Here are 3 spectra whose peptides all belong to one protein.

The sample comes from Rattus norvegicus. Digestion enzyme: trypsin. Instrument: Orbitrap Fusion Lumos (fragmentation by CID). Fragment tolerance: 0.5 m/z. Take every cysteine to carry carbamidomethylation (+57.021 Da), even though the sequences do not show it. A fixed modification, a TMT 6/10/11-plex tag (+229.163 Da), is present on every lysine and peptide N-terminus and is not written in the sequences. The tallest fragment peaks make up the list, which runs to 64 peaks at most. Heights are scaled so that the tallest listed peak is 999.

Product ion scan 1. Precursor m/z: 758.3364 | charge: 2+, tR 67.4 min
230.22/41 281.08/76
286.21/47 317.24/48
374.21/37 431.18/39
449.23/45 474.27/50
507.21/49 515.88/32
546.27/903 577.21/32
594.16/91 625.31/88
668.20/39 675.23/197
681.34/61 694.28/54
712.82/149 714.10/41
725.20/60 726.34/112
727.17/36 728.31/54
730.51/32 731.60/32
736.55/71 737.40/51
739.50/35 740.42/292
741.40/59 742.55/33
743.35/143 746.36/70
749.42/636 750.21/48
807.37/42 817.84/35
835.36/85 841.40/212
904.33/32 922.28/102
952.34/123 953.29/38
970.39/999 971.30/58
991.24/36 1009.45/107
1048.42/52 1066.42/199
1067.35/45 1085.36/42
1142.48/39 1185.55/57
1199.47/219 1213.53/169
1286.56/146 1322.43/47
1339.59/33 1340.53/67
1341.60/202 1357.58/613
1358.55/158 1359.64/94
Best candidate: SGGDECSSGFQR - 0.99
Peak assignments: y2-NH3 at 286.21 | b1 at 317.24 | b2 at 374.21 | b3 at 431.18 | y4 at 507.21 | b4 at 546.27 | y5-NH3 at 577.21 | y5 at 594.16 | b5 at 675.23 | y6 at 681.34 | prec-H2O++ at 749.42 | a6 at 807.37 | b6 at 835.36 | y7 at 841.40 | b7-H2O at 904.33 | b7 at 922.28 | y8-H2O at 952.34 | y8 at 970.39 | y8 M+1 at 971.30 | b8 at 1009.45 | b9-H2O at 1048.42 | b9 at 1066.42 | y9 at 1085.36 | y10 at 1142.48 | a10 at 1185.55 | y11 at 1199.47 | b10 at 1213.53 | b11 at 1341.60

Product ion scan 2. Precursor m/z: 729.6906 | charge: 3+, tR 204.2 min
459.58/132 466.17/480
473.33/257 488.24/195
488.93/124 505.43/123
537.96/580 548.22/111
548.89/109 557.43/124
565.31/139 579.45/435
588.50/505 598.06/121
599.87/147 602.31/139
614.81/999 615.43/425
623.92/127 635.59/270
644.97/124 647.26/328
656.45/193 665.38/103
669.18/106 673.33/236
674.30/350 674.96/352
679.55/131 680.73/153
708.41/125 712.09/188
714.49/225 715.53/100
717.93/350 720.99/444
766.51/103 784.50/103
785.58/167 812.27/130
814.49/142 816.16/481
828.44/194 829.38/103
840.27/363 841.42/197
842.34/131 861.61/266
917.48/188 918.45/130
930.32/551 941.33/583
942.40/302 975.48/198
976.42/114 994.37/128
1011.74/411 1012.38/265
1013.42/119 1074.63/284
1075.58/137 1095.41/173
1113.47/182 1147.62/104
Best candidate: TLGTPEFVTATDCVHYF - 0.99
Peak assignments: y3 at 466.17 | a3 at 473.33 | b8++ at 537.96 | y9++ at 557.43 | y4 at 565.31 | b9-H2O++ at 579.45 | b9++ at 588.50 | b4 at 602.31 | b10-H2O++ at 614.81 | b10++ at 623.92 | b11++ at 674.30 | y11++ at 680.73 | b6 at 828.44 | b6 M+1 at 829.38 | y6 at 840.27 | y6 M+1 at 841.42 | b14++ at 861.61 | b15++ at 930.32 | y7 at 941.33 | y7 M+1 at 942.40 | b7 at 975.48 | b7 M+1 at 976.42 | b16++ at 1011.74 | y8 at 1012.38 | y8 M+1 at 1013.42 | b8 at 1074.63 | b8 M+1 at 1075.58 | y9 at 1113.47

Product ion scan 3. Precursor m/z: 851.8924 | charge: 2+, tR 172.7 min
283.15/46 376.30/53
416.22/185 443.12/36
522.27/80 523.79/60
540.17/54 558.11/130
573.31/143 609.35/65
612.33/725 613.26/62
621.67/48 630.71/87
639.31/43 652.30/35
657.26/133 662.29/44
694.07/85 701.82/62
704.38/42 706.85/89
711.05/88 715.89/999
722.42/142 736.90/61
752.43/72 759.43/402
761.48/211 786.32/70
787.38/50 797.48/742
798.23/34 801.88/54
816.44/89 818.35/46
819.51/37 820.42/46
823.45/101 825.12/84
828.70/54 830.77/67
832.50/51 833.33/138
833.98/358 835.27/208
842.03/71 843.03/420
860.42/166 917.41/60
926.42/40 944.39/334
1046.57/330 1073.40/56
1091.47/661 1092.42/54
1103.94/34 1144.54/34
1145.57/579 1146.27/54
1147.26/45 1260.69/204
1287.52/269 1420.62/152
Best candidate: GEPVFTGEVDCTY - 0.99
Peak assignments: y2 at 283.15 | b2 at 416.22 | y3 at 443.12 | y4-H2O at 540.17 | y4 at 558.11 | b4 at 612.33 | b4 M+1 at 613.26 | y5-H2O at 639.31 | y5 at 657.26 | b5 at 759.43 | y6 at 786.32 | a6 at 832.50 | prec-H2O++ at 843.03 | b6 at 860.42 | b7 at 917.41 | y8-H2O at 926.42 | y8 at 944.39 | b8 at 1046.57 | y9-H2O at 1073.40 | y9 at 1091.47 | y9 M+1 at 1092.42 | b9 at 1145.57 | b10 at 1260.69 | y11 at 1287.52 | b11 at 1420.62

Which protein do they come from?
Cation-independent mannose-6-phosphate receptor (Igf2r, G3V824).